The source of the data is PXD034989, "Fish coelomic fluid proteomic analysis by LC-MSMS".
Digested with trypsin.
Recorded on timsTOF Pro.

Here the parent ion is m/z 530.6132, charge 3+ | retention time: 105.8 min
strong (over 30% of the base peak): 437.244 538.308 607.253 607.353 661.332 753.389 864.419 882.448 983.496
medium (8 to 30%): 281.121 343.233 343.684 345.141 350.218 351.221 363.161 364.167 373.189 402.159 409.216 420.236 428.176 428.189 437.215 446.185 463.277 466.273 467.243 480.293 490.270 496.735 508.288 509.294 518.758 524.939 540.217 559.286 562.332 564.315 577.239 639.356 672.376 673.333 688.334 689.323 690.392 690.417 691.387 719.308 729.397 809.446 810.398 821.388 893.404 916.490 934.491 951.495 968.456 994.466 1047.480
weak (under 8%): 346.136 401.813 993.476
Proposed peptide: VHLSAVTENTFLMK
How sure: 99%
Chemical formula: C71H116N18O21S | Calculated mass: 1588.8283 Da | Precursor mass error: -6.6 ppm | Matched intensity: 42% | Backbone bonds with an ion: 8 of 13 | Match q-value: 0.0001 | Neutral mass: 1588.818 Da
Assignments: 538.31 y4, 639.36 y5, 753.39 y6, 882.45 y7, 983.50 y8, 350.22 b3, 437.24 b4, 508.29 b5, 607.35 b6, 951.50 b9, 864.42 y7-H2O, 490.27 b5-H2O, 690.39 b7-H2O, 467.24 b9-H2O++, 480.29 a5, 524.94 parent-NH3+++, 345.14 int TEN